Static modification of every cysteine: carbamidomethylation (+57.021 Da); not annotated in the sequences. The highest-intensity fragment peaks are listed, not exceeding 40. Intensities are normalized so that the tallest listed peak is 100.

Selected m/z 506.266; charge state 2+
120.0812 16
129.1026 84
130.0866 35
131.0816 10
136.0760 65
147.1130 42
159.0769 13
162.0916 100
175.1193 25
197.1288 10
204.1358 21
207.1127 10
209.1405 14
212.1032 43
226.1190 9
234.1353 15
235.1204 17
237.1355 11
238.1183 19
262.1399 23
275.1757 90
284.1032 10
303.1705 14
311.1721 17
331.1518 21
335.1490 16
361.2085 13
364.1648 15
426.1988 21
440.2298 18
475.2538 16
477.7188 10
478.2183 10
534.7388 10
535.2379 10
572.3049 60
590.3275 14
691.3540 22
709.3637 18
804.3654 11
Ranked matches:
- (+26.02)-IYHPNVDK 90%
PTMs: an acetaldehyde adduct on the N-terminus
Calculated mass: 1010.5185 Da
Bonds covered: 6 of 7
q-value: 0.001
Observed mass: 1010.517 Da
Residues the ladder does not order: I1-Y2
What each peak is: 147.1130 = y1 +K, 262.1399 = y2 +D, 361.2085 = y3 +V, 475.2538 = y4 +N, 572.3049 = y5 +P, 709.3637 = y6 +H, 303.1705 = b2 +(+26.02)-IY, 440.2298 = b3 +H, 129.1026 = y1-H2O, 130.0866 = y1-NH3, 691.3540 = y6-H2O, 275.1757 = a2, 212.1032 = PN internal, 235.1204 = HP internal, 311.1721 = PNV internal, 426.1988 = PNVD internal, 136.0760 = Imm-Y

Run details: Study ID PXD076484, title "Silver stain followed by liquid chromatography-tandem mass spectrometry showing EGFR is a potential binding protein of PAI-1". Sample origin: Homo sapiens. Conditions of this sample: strain: Panc-1; material: pancreatic ductal adenocarcinoma cells; treatment: pull-down with bait Flag-PAI-1; extract: anti-Flag immunoprecipitate. The protease used was trypsin. Fragment spectra were generated by HCD and measured on Q Exactive Plus.